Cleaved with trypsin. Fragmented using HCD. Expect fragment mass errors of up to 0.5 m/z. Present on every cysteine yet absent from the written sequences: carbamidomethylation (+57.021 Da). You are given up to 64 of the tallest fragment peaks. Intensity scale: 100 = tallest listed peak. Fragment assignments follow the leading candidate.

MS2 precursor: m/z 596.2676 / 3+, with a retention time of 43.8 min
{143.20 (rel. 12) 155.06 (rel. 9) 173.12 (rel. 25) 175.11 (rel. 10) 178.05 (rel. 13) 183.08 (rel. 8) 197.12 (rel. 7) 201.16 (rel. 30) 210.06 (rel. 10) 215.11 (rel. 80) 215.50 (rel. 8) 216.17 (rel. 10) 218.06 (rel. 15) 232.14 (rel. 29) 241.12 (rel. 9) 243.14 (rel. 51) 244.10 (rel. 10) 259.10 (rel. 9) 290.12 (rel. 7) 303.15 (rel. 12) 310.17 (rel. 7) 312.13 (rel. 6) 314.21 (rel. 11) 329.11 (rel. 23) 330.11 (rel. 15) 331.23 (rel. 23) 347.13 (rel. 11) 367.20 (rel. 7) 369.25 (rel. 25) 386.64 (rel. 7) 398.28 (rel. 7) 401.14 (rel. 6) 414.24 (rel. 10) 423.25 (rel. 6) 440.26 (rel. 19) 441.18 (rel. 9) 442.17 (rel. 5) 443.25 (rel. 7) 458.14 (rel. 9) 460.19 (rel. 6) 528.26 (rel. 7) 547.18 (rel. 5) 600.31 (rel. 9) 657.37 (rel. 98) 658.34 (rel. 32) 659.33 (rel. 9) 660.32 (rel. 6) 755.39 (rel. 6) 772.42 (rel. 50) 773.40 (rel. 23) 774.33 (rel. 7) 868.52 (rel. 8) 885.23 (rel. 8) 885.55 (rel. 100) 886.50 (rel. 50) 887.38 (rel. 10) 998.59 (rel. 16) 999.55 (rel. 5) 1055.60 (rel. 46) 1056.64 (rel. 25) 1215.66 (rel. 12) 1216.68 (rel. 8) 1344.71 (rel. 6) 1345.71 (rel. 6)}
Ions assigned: y1 175.11, a2 215.11, y2 232.14, b2 243.14, b3 314.21, y3 369.25, y7^2+ 386.64, y4-17 423.25, y4 440.26, y10^2+ 528.26, y5 600.31, y6 657.37, y6 M+1 658.34, y7-17 755.39, y7 772.42, y7 M+1 773.40, y8 885.55, y8 M+1 886.50, y9 998.59, y9 M+1 999.55, y10 1055.60, y10 M+1 1056.64, y11 1215.66, y11 M+1 1216.68, y12 1344.71, y12 M+1 1345.71
ID: LEAEECGILDGCAHGR
Confidence in the match: confident
PTMs: only the fixed ones; Precursor mass error: +2.0 ppm; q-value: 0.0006; Cleavage: one end was not made by the enzyme